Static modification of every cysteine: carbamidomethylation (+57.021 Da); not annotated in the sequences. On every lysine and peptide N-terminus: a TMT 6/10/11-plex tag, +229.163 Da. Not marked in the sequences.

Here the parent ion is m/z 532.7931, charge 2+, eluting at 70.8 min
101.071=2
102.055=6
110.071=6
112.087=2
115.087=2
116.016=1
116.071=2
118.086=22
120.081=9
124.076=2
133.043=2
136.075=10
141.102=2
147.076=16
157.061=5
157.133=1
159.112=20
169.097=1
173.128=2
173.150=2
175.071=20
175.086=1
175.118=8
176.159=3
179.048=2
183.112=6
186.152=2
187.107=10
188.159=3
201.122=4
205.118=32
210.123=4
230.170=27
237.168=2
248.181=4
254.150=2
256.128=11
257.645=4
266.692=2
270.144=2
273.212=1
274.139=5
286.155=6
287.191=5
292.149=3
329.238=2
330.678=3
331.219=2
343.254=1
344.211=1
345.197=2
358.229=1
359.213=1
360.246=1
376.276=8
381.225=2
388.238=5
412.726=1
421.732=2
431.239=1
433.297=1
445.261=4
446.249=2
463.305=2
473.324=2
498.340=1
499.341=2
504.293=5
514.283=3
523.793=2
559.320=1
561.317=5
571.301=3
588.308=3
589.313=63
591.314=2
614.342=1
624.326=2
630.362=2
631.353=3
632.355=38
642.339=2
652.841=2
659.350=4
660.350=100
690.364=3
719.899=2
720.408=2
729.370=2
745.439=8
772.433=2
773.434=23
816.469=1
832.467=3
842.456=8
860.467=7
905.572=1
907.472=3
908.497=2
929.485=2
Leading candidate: GTGSGALSSV 0.99
Theoretical neutral mass: 1063.5712 Da
Share of listed intensity explained: 67%
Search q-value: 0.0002
Protein: Polymeric immunoglobulin receptor (PIGR, A0A9L0T780)
Species: Equus caballus
Neutral mass: 1063.572 Da
Assignments: y1 = 118.086, internal-SS-CO = 147.076, internal-SS-H2O = 157.061, internal-LS-CO = 173.128, internal-SS = 175.071, internal-LS-H2O = 183.112, y2-H2O = 187.107, internal-LS = 201.122, y2 = 205.118, intact tag = 230.170, y3-H2O = 274.139, b1 = 287.191, y3 = 292.149, a2 = 360.246, b2 = 388.238, b3 = 445.261, b4-H2O = 514.283, a5 = 561.317, b5-H2O = 571.301, b5 = 589.313, a6 = 632.355, b6-H2O = 642.339, b6 = 660.350, a7 = 745.439, b7 = 773.434, a8 = 832.467, b8-H2O = 842.456, b8 = 860.467, b9-H2O = 929.485

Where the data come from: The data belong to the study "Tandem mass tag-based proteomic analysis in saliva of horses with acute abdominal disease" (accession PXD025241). Source species: Equus caballus. Enzyme: trypsin. Spectrometer: Q Exactive Plus.